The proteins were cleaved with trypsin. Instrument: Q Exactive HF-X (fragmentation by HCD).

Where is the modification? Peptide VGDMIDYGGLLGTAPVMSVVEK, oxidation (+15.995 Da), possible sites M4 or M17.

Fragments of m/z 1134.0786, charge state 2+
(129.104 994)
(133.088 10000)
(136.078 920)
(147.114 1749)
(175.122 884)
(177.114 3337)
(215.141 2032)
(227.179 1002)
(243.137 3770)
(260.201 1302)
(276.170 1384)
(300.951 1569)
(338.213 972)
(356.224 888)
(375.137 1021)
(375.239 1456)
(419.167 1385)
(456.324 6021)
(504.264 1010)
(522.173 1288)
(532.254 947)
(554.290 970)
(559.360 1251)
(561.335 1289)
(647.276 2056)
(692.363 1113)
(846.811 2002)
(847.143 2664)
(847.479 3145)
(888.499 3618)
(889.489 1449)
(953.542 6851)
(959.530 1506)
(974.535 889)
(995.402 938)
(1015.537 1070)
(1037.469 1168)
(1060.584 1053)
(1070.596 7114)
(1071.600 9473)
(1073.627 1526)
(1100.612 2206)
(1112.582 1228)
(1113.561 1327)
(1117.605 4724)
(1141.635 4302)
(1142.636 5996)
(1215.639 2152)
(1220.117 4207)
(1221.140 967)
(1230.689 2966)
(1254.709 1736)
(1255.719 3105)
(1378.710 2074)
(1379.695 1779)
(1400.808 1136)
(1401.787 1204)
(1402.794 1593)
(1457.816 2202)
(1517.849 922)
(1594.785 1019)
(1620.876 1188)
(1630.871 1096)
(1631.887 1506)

The signal assigned to y8 at 888.499, y11 at 1117.605 and y12 at 1230.689 is compatible with M4 and not with M17. M4 bears the modification, and the peptide is VGDM(ox)IDYGGLLGTAPVMSVVEK.

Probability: 99%
Assigned peaks:
129.10	a2
136.08	imm. Y
147.11	y1
419.17	b4
532.25	b5
561.34	y5
647.28	b6
692.36	y6
888.50	y8
959.53	y9
1037.47	b10
1060.58	y10
1117.61	y11
1230.69	y12
1400.81	y14
1457.82	y15
1620.88	y16
Apparently also in the isolation window: MNEM(ox)INNFIAPGLEDLAVTR, charge 2, m/z 1132.57; its peaks: y1 175.12, y2 276.17, b3 375.14, y3 375.24, b4 522.17, y5 559.36, y10 1070.60, y11 1141.64, y13 1401.79